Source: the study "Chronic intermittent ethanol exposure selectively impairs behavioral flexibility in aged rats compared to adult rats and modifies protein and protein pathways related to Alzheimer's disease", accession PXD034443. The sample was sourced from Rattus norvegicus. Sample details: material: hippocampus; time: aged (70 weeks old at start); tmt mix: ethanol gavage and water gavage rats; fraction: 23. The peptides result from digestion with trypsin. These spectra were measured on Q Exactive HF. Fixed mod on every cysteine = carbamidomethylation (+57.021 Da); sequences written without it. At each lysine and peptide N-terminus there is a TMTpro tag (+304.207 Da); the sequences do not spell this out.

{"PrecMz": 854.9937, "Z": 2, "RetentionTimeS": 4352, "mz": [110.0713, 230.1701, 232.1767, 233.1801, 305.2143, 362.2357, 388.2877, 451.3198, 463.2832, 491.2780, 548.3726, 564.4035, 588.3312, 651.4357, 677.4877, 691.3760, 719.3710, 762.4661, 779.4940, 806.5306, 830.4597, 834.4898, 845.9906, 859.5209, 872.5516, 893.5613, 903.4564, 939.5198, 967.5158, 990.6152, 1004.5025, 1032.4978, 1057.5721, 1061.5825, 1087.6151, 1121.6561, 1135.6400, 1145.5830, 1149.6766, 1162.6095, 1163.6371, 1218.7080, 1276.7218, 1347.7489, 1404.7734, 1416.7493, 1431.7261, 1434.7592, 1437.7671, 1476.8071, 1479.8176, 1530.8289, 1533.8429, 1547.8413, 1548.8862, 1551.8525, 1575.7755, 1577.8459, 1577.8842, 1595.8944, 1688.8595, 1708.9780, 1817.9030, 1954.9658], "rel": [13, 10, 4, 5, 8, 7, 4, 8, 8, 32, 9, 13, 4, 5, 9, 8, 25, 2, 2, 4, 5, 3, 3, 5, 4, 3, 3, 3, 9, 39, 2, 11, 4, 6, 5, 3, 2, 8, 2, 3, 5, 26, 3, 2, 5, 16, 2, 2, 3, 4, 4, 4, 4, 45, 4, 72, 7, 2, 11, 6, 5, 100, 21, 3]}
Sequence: GEPMPSELKL
P(correct): 99%
PTMs: only the fixed ones | Calculated monoisotopic mass: 1707.9726 Da | Precursor mass error: +0.1 ppm | Explained intensity: 51% | Source protein: Glyoxylate reductase/hydroxypyruvate reductase (Grhpr, A0A8J8XIM5) | Taxon: Rattus norvegicus | Neutral mass: 1707.973 Da | Residues the ladder does not order: none
Marked peaks:
ion	m/z
tag ion	305.2143
b(1)+	362.2357
a(2)+	463.2832
b(2)+	491.2780
y(2)+	564.4035
b(3)+	588.3312
y(3)+	677.4877
a(4)+	691.3760
b(4)+	719.3710
SELK internal	762.4661
y(4)+	806.5306
p-H2O++	845.9906
PSELK internal	859.5209
y(5)+	893.5613
b(6)+	903.4564
y(6)+	990.6152
a(7)+	1004.5025
b(7)+	1032.4978
y(7)+	1121.6561
b(8)+	1145.5830
y(8)+	1218.7080
y(9)+	1347.7489
b(9)+	1577.8842
p+	1708.9780